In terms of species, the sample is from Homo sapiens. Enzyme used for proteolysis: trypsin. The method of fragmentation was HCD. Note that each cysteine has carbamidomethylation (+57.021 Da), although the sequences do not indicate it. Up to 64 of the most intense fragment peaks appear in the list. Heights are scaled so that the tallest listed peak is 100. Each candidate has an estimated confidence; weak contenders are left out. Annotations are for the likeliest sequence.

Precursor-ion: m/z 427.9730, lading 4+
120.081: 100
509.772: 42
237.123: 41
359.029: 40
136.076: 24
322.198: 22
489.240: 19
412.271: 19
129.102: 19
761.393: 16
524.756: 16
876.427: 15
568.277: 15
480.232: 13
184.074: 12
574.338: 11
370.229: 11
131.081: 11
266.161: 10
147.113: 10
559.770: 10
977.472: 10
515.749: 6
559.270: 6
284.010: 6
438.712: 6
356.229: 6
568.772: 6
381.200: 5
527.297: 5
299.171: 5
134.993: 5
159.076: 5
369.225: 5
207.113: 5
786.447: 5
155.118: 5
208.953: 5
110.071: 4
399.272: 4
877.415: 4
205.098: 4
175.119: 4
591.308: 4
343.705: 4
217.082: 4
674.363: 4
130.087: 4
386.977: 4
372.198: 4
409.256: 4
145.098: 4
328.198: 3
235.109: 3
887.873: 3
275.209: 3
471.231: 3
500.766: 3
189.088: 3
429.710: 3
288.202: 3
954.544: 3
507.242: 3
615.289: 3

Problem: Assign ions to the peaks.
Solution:
mz,ion
110.071,immonium H
120.081,immonium F
129.102,y1-H2O
130.087,y1-NH3
131.081,SA-CO internal
147.113,y1
159.076,SA internal
189.088,TD-CO internal
207.113,FS-CO internal
217.082,TD internal
235.109,FS internal
266.161,HK internal
275.209,y2
299.171,AVGA internal
356.229,b4
372.198,y6-H2O(2+)
381.200,y6(2+)
409.256,b5-H2O
412.271,y3
429.710,y7-H2O(2+)
438.712,y7(2+)
480.232,y8-H2O(2+)
489.240,y8(2+)
515.749,y9-H2O(2+)
524.756,y9(2+)
527.297,y4
559.270,y10-H2O(2+)
559.770,y10-NH3(2+)
568.277,y10(2+)
574.338,b6
674.363,y5
761.393,y6
876.427,y7
977.472,y8

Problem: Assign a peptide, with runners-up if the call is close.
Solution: {"KAVGAFSATDSFDHKK": 0.99}

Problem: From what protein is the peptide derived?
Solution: Parvalbumin alpha (PVALB, P20472), residues 14 to 29.

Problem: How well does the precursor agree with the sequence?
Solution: Compared with the calculated m/z (427.9718), the error amounts to +2.8 ppm.